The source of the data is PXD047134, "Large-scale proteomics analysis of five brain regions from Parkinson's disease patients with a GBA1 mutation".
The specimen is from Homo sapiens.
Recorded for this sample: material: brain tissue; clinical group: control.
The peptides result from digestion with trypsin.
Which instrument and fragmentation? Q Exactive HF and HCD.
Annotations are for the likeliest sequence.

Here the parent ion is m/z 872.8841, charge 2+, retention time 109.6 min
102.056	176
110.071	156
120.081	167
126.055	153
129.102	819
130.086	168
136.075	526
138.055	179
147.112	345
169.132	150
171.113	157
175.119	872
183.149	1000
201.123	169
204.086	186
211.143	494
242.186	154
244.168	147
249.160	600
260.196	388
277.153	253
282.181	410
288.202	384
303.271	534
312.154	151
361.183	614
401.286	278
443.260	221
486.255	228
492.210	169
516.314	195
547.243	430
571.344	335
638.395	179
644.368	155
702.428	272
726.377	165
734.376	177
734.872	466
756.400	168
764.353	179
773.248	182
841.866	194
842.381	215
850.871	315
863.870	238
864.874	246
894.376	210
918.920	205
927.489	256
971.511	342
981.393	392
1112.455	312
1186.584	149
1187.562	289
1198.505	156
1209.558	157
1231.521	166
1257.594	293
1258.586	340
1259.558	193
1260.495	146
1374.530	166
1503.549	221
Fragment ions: y1 +R = 175.119, y3 +GE = 361.183, y5 +AN(deam) = 547.243, y8 +TMD = 894.376, y9 +S = 981.393, y10 +M = 1112.455, y12 +DF = 1374.530, y13 +E = 1503.549, b2 +KL = 242.186, b4 +ED = 486.255, b6 +FM = 764.353, b10 = 1198.505, precursor-H2O++ = 863.870, immonium E = 102.056, immonium F = 120.081
Sequence: KLEDFMSTMDAN(deam)GER
Confidence: 98%
PTMs: deamidation on N12
Formula: C71H113N19O28S2
Calculated mass: 1743.7444 Da
Precursor mass error: +5.3 ppm
Intensity explained: 25%
Cleavages seen: 9 of 14
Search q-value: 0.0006
Taxon: Homo sapiens
Precursor neutral mass: 1743.754 Da